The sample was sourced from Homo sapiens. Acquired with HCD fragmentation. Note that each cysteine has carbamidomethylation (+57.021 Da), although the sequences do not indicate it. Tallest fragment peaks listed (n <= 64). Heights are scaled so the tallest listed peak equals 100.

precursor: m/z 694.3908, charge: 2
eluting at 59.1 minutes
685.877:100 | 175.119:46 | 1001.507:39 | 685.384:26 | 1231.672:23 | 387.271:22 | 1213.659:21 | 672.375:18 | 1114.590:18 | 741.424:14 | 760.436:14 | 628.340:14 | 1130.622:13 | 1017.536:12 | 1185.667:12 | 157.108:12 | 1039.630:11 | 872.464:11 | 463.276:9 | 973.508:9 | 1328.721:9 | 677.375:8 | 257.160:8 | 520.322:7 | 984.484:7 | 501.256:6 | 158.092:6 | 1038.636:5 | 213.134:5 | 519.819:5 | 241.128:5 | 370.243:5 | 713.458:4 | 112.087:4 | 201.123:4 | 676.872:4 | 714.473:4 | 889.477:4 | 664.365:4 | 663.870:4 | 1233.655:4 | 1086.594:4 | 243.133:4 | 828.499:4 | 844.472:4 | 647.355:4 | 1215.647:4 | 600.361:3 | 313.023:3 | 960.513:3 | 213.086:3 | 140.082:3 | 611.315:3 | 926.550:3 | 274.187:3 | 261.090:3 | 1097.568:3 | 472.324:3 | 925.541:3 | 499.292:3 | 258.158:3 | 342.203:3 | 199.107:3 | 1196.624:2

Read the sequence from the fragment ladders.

At charge 2+, a precursor m/z of 694.3908 gives a neutral mass of 1386.767 Da.

The y series goes from the C-terminus, and its starting value is water plus a proton (19.018):
y1 175.119: +156.101 = R
y2 274.187: +99.068 = V
y3 387.271: +113.084 = L/I
y5 647.355: +260.084 = a gap consistent with E + M
y6 760.436: +113.081 = L/I
y7 889.477: +129.041 = E
y8 960.513: +71.036 = A
y9 1017.536: +57.023 = G
y10 1130.622: +113.086 = L/I
y11 1231.672: +101.050 = T
Beyond the last y ion, up to the whole peptide (MH+): 156.10 = R

We read the b series from the N-terminus, starting from a proton (1.007):
b2 258.158: +257.151 = a gap consistent with E + K, or R + T
b? 499.292: +241.134 = a gap consistent with L/I + Q
b? 628.340: +129.048 = E
b? 741.424: +113.084 = L/I
b? 872.464: +131.040 = M
b? 1001.507: +129.043 = E
b? 1114.590: +113.083 = L/I
b? 1213.659: +99.069 = V
Subtracting water and the last b ion from MH+: 156.10 = R

The match is RTIGAELMELVR (calculated mass 1386.765 Da). The ladders do not distinguish L from I.

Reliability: 99%
Explained peaks:
mz,ion
112.087,immonium R-NH3
157.108,y1-H2O
158.092,y1-NH3
175.119,y1
241.128,b2-NH3
243.133,int. EL
257.160,y2-NH3
258.158,b2
261.090,int. ME
274.187,y2
342.203,int. ELV
370.243,y3-NH3
387.271,y3
499.292,b5
501.256,b9++
611.315,b6-NH3
628.340,b6
647.355,y5
685.384,precursor-H2O++
685.877,precursor-NH3++
741.424,b7
760.436,y6
844.472,a8
872.464,b8
889.477,y7
960.513,y8
973.508,a9
984.484,b9-NH3
1001.507,b9
1017.536,y9
1086.594,a10
1097.568,b10-NH3
1114.590,b10
1130.622,y10
1185.667,a11
1196.624,b11-NH3
1213.659,b11
1231.672,y11